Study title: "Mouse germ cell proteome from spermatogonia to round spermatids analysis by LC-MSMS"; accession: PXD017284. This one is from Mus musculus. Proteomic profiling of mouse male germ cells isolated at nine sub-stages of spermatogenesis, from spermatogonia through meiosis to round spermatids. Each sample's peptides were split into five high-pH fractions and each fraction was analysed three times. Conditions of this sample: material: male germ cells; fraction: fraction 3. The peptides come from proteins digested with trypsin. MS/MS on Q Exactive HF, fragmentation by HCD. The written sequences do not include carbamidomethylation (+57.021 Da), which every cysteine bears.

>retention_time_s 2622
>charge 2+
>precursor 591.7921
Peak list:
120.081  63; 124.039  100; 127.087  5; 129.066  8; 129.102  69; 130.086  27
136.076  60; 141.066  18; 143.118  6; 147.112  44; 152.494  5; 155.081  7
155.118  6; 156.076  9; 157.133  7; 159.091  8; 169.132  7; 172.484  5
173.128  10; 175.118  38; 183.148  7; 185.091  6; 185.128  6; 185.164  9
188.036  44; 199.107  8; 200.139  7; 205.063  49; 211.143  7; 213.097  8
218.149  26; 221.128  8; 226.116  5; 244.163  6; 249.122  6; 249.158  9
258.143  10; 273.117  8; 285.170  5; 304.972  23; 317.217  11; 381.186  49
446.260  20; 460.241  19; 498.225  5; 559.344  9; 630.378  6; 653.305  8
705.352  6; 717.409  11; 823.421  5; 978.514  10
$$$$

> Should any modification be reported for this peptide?
The answer is yes: oxidation on M2.

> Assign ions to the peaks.
y(1) +K (147.112); y(2) +A (218.149); y(3) +V (317.217); y(4) +E (446.260); y(5) +L (559.344); y(6) +A (630.378); y(7) +S (717.409); y(9) +FN (978.514); b(2) +GM(+15.99) (205.063); y(1)-H2O (129.102); y(1)-NH3 (130.086); y(2)-H2O (200.139); b(2)-CH4SO (141.066); internal NSA (273.117); immonium F (120.081)

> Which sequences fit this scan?
GM(+15.99)FNSALEVAK
Confidence in the match: 0.99

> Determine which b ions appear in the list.
b2.

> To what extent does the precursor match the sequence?
That is an error of -4.6 ppm, since the calculated m/z is 591.7948.

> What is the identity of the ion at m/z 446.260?
Ion: y(4). m/z: 446.260. Corresponds to the last 4 residues (EVAK), charge 1+.